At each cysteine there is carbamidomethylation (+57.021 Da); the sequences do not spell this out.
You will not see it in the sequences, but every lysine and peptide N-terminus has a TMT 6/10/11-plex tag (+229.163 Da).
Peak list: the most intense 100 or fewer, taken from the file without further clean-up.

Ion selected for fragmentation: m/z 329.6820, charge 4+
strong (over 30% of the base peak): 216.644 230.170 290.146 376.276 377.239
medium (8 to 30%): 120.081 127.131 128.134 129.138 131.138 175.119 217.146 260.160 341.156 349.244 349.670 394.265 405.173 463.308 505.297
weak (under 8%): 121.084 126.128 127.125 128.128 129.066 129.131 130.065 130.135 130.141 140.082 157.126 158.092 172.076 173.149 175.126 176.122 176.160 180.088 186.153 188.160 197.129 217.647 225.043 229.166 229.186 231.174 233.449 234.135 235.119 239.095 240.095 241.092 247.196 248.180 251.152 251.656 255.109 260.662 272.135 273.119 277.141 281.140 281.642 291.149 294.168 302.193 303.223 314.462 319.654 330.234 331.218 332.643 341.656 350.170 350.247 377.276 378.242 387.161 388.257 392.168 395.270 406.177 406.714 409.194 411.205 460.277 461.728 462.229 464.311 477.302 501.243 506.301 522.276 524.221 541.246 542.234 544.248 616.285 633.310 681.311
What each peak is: y1 (175.12) | y2 (290.15) | y3 (405.17) | y4++ (281.14) | y5++ (349.67) | y5+++ (233.45) | b1 (377.24) | b2 (505.30) | y1-NH3 (158.09) | y2-H2O (272.14) | y2-NH3 (273.12) | y3-H2O (387.16) | y4-NH3 (544.25) | y5-NH3 (681.31) | y5-NH3++ (341.16) | y7-NH3++ (461.73) | a1 (349.24) | a2 (477.30) | internal-HRD (409.19) | internal-IHRD (522.28) | internal-HRDD (524.22) | Imm-F (120.08) | cleaved tag (230.17) | tag reporter (126.13) | tag reporter (127.13) | tag reporter (127.13) | tag reporter (128.13) | tag reporter (128.13) | tag reporter (129.13) | tag reporter (129.14) | tag reporter (130.14) | tag reporter (130.14) | tag reporter (131.14) | Imm-F 13C (121.08) | y1 13C (176.12) | cleaved tag 13C (231.17) | y4++ 13C (281.64) | y2 13C (291.15) | y5-NH3++ 13C (341.66) | y5++ 13C (350.17) | a1 13C (350.25) | b1 13C (378.24) | y3 13C (406.18) | y7-NH3++ 13C (462.23) | b2 13C (506.30)
Top hit: FQIHRDDR [confident]
Molecular formula: C54[13C]4H91N18[15N]O16 | Theoretical neutral mass: 1314.6996 Da | Error: -0.5 ppm | Intensity explained: 54% | Protein match: E3 ubiquitin-protein ligase HUWE1 (HUWE1, Q7Z6Z7) | Location: 4323-4330 | Observed mass: 1314.699 Da

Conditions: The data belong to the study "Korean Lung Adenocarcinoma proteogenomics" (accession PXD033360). Sample organism: Homo sapiens. The sample: material: lung tissue; clinical group: never-smoker lung adenocarcinoma without EGFR or ALK alteration; extract: tryptic peptides, high-pH reversed-phase fraction, global proteome; fraction: 22. Proteins were subjected to digestion with trypsin. Acquisition: HCD on Q Exactive.